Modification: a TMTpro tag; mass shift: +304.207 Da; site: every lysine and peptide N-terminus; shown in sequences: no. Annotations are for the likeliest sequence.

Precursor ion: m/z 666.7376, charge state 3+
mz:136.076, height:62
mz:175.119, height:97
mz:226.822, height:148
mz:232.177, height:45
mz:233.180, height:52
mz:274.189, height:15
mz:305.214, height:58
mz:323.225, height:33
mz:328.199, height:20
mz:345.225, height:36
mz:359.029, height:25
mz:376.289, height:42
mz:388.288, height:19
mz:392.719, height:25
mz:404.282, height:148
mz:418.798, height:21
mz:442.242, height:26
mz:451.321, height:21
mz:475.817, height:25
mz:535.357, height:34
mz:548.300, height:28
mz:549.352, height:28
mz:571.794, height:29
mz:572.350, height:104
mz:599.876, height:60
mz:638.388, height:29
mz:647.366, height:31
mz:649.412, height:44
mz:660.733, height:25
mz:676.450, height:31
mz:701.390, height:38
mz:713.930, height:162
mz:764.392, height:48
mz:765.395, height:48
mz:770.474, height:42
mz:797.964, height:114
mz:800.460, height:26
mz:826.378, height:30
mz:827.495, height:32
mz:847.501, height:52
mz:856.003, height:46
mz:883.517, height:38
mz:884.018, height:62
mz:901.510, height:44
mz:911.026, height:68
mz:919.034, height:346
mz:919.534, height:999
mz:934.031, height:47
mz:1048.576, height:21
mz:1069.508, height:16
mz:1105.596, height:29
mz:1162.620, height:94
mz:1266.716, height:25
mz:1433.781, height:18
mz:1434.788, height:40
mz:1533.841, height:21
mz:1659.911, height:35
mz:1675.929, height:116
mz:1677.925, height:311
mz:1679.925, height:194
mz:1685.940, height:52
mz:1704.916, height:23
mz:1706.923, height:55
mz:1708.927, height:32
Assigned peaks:
- 175.119: y1
- 305.214: tag ion
- 328.199: y3-NH3
- 345.225: y3
- 376.289: a1
- 404.282: b1
- 418.798: b2++
- 442.242: y4-NH3
- 475.817: b4++
- 549.352: b5++
- 572.350: y5
- 599.876: b6++
- 649.412: b7++
- 660.733: precursor-H2O+++
- 701.390: y6
- 713.930: b8++
- 770.474: b9++
- 797.964: y12++
- 800.460: y7
- 827.495: b10++
- 856.003: b11++
- 901.510: y8
- 1048.576: y9
- 1105.596: y10
- 1162.620: y11
Plausible peptides: {"VKGGFTVELNGIR": "99%"}
Molecular formula: C78[13C]14H154N20[15N]4O24
Error: -0.5 ppm
Cleavages seen: 12 of 12
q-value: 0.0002

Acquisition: Protease: trypsin. Instrument: Orbitrap Fusion Lumos.